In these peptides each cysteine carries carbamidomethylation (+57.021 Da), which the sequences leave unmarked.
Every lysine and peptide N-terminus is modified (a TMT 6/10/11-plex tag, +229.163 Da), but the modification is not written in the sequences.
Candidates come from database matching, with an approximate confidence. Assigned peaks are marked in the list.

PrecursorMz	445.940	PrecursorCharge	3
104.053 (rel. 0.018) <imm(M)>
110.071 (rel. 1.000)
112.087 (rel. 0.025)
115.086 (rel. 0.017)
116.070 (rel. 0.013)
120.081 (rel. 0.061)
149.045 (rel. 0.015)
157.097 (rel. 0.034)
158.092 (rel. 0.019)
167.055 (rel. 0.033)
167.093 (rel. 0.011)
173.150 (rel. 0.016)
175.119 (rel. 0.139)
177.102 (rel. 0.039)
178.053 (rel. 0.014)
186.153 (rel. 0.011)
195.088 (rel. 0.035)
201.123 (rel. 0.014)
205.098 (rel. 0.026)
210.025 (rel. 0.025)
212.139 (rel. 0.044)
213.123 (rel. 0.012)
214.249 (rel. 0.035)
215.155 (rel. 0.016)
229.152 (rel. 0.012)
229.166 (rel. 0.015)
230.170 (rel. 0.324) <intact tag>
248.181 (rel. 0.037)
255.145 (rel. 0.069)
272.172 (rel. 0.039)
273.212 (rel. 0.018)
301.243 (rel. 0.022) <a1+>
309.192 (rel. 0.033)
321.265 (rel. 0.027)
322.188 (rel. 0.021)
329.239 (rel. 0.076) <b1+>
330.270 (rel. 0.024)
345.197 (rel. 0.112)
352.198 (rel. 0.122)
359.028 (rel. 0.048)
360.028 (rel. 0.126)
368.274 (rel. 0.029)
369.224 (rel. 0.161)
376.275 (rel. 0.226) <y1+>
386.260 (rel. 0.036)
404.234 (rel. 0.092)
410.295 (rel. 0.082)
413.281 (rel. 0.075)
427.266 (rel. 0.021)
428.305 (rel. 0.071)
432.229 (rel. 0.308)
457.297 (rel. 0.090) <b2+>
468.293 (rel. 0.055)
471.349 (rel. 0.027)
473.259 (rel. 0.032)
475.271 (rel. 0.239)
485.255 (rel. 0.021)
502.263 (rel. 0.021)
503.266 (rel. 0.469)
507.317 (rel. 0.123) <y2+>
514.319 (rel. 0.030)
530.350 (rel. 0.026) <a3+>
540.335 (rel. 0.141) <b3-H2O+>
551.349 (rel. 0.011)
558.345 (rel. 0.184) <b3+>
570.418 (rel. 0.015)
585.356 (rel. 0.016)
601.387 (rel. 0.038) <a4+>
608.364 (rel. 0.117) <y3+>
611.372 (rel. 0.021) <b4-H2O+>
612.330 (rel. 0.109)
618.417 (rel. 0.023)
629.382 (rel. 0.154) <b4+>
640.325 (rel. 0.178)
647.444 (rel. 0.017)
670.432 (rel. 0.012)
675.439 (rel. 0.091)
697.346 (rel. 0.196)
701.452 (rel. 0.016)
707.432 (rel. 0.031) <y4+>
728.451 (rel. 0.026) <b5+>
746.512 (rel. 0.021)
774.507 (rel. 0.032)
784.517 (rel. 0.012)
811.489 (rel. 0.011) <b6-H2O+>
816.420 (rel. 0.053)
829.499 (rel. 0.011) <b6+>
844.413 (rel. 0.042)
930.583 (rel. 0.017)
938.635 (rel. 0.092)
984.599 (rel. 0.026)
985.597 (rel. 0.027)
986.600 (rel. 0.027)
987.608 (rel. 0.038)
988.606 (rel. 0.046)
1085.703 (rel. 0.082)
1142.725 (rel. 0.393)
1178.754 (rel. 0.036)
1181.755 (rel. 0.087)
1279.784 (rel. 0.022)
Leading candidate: VQTAVTMK (confidence 99%)
Mods: only the fixed ones; Matched intensity: 22%; Bonds covered: 7 of 7; Protein: Charged multivesicular body protein 1a (CHMP1A, Q9HD42); Location: 76-83; Species: Homo sapiens; Order not fixed by the main ion series: none

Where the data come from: Species: Homo sapiens. Digestion: trypsin. Instrument | Q Exactive HF-X. The software merged each recognised isotope cluster into one peak at charge 1.